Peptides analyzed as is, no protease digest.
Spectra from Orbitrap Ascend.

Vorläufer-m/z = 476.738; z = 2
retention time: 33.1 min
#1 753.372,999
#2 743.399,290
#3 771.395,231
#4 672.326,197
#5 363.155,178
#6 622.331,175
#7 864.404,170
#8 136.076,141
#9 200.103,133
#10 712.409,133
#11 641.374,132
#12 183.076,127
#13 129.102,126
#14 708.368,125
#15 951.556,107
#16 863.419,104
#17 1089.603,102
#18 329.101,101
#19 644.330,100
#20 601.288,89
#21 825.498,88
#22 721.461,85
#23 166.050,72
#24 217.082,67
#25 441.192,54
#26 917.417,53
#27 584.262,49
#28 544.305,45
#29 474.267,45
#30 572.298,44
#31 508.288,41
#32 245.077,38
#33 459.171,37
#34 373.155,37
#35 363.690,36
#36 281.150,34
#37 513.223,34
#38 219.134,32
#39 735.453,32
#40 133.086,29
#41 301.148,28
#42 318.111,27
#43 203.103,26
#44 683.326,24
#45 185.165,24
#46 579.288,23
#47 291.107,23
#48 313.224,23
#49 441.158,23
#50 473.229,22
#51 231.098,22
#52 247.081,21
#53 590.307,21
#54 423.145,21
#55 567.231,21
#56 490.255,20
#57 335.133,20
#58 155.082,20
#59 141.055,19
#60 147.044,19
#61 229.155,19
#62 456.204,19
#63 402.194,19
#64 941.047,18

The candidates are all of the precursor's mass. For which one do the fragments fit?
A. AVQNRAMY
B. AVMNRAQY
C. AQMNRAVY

Answer: C

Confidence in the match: 99%
Ions assigned: 753.372 -> y6+ | 743.399 -> a7+ | 771.395 -> b7+ | 672.326 -> b6+ | 622.331 -> y5+ | 864.404 -> y7-NH3+ | 136.076 -> immonium Y | 200.103 -> b2+ | 183.076 -> b2-NH3+ | 644.330 -> a6+ | 601.288 -> b5+ | 584.262 -> b5-NH3+ | 508.288 -> y4+ | 281.150 -> y2+ | 301.148 -> b5++ | 473.229 -> MNRA internal | 402.194 -> MNR internal